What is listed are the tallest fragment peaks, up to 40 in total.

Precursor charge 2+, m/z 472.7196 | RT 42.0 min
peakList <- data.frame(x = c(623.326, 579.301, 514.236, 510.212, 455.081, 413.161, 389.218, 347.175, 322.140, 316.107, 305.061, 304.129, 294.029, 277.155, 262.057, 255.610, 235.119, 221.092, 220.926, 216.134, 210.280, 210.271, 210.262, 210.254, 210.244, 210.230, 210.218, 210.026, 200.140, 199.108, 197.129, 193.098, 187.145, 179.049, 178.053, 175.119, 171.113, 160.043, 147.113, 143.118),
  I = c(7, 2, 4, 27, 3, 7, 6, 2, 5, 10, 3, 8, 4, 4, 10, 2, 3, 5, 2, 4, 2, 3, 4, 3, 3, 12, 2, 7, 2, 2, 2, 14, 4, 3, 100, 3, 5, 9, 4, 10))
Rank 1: GYTLPPHC(+57.02), 0.99
Modified residues: carbamidomethylation on C8; Elemental formula: C42H61N11O12S; Matched intensity: 26%; Bonds covered: 6 of 7; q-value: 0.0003; From protein: Creatine kinase M-type (Ckm, P07310); Location: 139-146; Taxon: Mus musculus; Precursor neutral mass: 943.425 Da
What each peak is: 179.049 -> y1, 193.098 -> a2, 221.092 -> b2, 255.610 -> y4++, 304.129 -> b3-H2O, 316.107 -> y2, 322.140 -> b3, 413.161 -> y3, 510.212 -> y4

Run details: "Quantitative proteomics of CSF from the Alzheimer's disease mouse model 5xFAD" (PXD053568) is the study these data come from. The biological source of the sample is Mus musculus. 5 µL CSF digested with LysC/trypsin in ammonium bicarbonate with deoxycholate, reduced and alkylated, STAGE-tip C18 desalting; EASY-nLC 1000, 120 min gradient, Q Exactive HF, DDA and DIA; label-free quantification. Sample details: material: cerebrospinal fluid. Proteins were cut into peptides with trypsin. Setup: Q Exactive HF, HCD.